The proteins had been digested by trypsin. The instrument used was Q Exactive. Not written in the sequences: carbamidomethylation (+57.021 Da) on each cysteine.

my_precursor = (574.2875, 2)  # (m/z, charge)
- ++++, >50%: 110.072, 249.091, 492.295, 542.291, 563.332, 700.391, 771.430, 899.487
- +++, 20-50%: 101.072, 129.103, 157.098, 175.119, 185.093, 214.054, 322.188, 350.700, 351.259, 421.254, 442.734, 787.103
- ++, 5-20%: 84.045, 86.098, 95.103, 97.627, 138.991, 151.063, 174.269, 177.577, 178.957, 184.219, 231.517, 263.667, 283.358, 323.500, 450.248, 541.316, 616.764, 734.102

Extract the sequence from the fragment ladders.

For precursor m/z 574.2875 and charge 2+: neutral mass 1146.560 Da.

Series: y; read from: C-terminus; start: water plus a proton (19.018):
y1 175.119: +156.101 = R
y2 322.188: +147.069 = F
y3 421.254: +99.066 = V
y4 492.295: +71.041 = A
y5 563.332: +71.037 = A
y6 700.391: +137.059 = H
y7 771.430: +71.039 = A
y8 899.487: +128.057 = Q
From the last y ion to the intact peptide (MH+): 248.08 = possibly M(+15.99) + T (order not shown)

Together the steps give <gap 248.08>QAHAAVFR, with each open stretch written as its mass.

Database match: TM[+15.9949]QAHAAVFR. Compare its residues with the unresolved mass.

Gap 248.08 -> TM[+15.9949] (248.083)
Whole peptide: calculated 1146.560 Da, measured 1146.560.

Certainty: very high
What each peak is:
* 700.391 = y6
* 563.332 = y5
* 771.430 = y7
* 899.487 = y8
* 542.291 = precursor-CH4SO^2+
* 110.072 = H immonium
* 492.295 = y4
* 249.091 = b2
* 175.119 = y1
* 101.072 = Q immonium
* 350.700 = y6^2+
* 185.093 = b2-CH4SO
* 322.188 = y2
* 421.254 = y3
* 450.248 = y8^2+
* 84.045 = Q-NH3 immonium